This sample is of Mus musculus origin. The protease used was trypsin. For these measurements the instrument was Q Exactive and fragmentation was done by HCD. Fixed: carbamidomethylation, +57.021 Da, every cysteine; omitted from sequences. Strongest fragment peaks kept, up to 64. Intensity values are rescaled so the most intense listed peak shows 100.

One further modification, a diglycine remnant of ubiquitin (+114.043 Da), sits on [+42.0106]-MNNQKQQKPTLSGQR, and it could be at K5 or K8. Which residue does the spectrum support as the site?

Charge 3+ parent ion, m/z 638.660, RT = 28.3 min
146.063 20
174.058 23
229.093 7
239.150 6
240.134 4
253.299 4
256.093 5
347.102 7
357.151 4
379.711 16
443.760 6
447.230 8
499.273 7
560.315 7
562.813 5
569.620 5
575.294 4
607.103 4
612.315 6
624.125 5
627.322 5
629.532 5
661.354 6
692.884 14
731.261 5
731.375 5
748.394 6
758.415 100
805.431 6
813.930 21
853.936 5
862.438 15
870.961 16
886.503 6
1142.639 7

y8²⁺ at 443.760, y8 at 886.503 and y10 at 1142.639 will fit K5 but will not fit K8. It is on K5, making the peptide [+42.0106]-MNNQK[+114.0429]QQKPTLSGQR.

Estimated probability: 98%
Interpreted peaks: 146.063 a1, 174.058 b1, 229.093 internal-NN, 357.151 internal-NNQ, 379.711 y7²⁺, 443.760 y8²⁺, 447.230 y4, 499.273 y9-NH3²⁺, 560.315 y5, 562.813 y10-H2O²⁺, 627.322 internal-QK[+114.0429]QQ, 661.354 y6, 692.884 y11²⁺, 748.394 y12-NH3²⁺, 758.415 y7, 805.431 y13-NH3²⁺, 813.930 y13²⁺, 862.438 y14-NH3²⁺, 870.961 y14²⁺, 886.503 y8, 1142.639 y10